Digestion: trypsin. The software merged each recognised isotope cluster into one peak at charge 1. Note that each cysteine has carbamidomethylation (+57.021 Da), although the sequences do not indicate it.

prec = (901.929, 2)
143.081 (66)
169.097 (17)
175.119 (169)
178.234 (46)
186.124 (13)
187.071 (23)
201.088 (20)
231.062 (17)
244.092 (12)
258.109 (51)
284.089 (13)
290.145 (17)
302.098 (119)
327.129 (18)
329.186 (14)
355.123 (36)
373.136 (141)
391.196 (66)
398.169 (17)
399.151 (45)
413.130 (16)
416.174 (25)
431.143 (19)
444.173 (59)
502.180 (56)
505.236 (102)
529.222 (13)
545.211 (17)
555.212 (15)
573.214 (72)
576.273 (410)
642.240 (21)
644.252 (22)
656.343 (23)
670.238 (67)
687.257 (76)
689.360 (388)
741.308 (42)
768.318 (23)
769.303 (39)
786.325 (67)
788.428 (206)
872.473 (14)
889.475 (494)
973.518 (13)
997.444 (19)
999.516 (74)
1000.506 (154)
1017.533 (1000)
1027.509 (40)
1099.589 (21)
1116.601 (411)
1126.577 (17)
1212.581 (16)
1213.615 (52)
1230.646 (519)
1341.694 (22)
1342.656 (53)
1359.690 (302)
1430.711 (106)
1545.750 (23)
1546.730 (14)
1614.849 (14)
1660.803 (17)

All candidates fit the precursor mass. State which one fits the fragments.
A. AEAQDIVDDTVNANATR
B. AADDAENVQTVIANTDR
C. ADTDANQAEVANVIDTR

AADDAENVQTVIANTDR, option B.

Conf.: 0.99
Marked peaks:
- b2+, 143.081
- y1+, 175.119
- AD internal, 187.071
- AE internal, 201.088
- DD internal, 231.062
- EN internal, 244.092
- b3+, 258.109
- y2+, 290.145
- ADD internal, 302.098
- b4-H2O+, 355.123
- b4+, 373.136
- y3+, 391.196
- DDAE internal, 431.143
- b5+, 444.173
- y4+, 505.236
- b6+, 573.214
- y5+, 576.273
- b7-NH3+, 670.238
- b7+, 687.257
- y6+, 689.360
- b8-H2O+, 768.318
- b8-NH3+, 769.303
- b8+, 786.325
- y7+, 788.428
- y8+, 889.475
- y9-H2O+, 999.516
- y9-NH3+, 1000.506
- y9+, 1017.533
- y10+, 1116.601
- y11-NH3+, 1213.615
- y11+, 1230.646
- y12-NH3+, 1342.656
- y12+, 1359.690
- y13+, 1430.711
- y14+, 1545.750